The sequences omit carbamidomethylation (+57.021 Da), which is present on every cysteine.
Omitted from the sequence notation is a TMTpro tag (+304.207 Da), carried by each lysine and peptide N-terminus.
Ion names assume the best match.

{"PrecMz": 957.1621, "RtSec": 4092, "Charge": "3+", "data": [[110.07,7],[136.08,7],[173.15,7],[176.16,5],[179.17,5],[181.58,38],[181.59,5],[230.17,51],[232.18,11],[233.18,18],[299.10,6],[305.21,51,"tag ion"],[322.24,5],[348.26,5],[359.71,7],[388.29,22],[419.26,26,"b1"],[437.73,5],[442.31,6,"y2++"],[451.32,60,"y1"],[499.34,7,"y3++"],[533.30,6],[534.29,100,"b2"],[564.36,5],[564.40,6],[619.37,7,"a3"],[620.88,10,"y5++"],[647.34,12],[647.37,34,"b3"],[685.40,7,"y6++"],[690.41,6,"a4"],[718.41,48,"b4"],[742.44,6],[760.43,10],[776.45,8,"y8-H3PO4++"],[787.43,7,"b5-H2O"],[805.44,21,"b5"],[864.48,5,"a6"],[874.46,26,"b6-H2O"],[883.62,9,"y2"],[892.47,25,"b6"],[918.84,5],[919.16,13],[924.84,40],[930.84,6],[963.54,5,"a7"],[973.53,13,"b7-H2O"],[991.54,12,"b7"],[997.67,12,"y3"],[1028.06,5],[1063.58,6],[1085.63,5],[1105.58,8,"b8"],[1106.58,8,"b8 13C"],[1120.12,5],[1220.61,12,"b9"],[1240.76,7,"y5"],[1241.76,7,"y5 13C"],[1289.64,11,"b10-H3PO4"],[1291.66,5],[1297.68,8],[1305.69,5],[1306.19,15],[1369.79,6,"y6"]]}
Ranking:
- NDLASSVNDS[Phospho]IENENKK (confident, 99%)
Modifications: phosphorylation on S10
Explained intensity: 60%
Cleavages seen: 14 of 16

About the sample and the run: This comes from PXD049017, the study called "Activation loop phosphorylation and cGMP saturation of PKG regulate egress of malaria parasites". Sample origin: Plasmodium falciparum 3D7. Experimental condition: strain: 3D7; material: schizonts; treatment: compound 2 for 2 h then washout for 15 min; extract: phosphopeptides (SMOAC TiO2 and Fe-NTA), high pH reversed-phase fraction; tmt mix: PKG-GFP control, pkg T695A and pkg T695E lines (rapamycin treated), 3 biological x 2 technical replicates; fraction: 4. Protease for the digest: trypsin. Spectra from Orbitrap Eclipse, fragmentation method HCD.